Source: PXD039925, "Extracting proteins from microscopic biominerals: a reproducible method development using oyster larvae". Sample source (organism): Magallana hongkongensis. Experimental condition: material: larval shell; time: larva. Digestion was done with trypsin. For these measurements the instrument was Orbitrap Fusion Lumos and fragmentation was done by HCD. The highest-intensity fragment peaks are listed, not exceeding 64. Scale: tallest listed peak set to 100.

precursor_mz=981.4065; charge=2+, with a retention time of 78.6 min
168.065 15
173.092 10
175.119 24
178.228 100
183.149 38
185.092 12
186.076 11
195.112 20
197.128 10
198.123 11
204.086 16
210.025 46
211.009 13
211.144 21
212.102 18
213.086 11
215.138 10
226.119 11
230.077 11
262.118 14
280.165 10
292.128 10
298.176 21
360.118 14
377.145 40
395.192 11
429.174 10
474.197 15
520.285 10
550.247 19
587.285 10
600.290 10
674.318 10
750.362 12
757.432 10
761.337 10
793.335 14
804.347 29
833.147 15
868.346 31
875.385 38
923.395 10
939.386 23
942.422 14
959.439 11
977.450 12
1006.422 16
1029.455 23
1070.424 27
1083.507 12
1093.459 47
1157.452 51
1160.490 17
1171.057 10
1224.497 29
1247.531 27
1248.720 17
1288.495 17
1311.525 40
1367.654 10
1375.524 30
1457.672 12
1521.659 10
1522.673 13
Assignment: FNDPLSMSMAGM(ox)NPM(ox)MR
Probability: 50%
Not ruled out: FNDPLSMSMAGM(ox)NPMM(ox)R (50%)
Too few site-determining ions to place the modification firmly.
Observed mass: 1960.798 Da
What each peak is for the leading candidate:
168.065 15 unassigned
173.092 10 unassigned
175.119 24 y1
178.228 100 unassigned
183.149 38 unassigned
185.092 12 unassigned
186.076 11 unassigned
195.112 20 unassigned
197.128 10 unassigned
198.123 11 unassigned
204.086 16 unassigned
210.025 46 unassigned
211.009 13 unassigned
211.144 21 unassigned
212.102 18 unassigned
213.086 11 unassigned
215.138 10 unassigned
226.119 11 unassigned
230.077 11 unassigned
262.118 14 b2
280.165 10 internal PLS-H2O
292.128 10 unassigned
298.176 21 internal PLS
360.118 14 b3-NH3
377.145 40 b3
395.192 11 unassigned
429.174 10 unassigned
474.197 15 b4
520.285 10 unassigned
550.247 19 y4
587.285 10 b5
600.290 10 y5-CH4SO
674.318 10 b6
750.362 12 unassigned
757.432 10 unassigned
761.337 10 y14-CH4SO++
793.335 14 y14++
804.347 29 y7-CH4SO
833.147 15 unassigned
868.346 31 y7
875.385 38 y8-CH4SO
923.395 10 unassigned
939.386 23 y8
942.422 14 unassigned
959.439 11 unassigned
977.450 12 unassigned
1006.422 16 y9-CH4SO
1029.455 23 unassigned
1070.424 27 y9
1083.507 12 unassigned
1093.459 47 y10-CH4SO
1157.452 51 y10
1160.490 17 unassigned
1171.057 10 unassigned
1224.497 29 y11-CH4SO
1247.531 27 unassigned
1248.720 17 unassigned
1288.495 17 y11
1311.525 40 y12-CH4SO
1367.654 10 unassigned
1375.524 30 y12
1457.672 12 unassigned
1521.659 10 y14-CH4SO
1522.673 13 y14-CH4SO isotope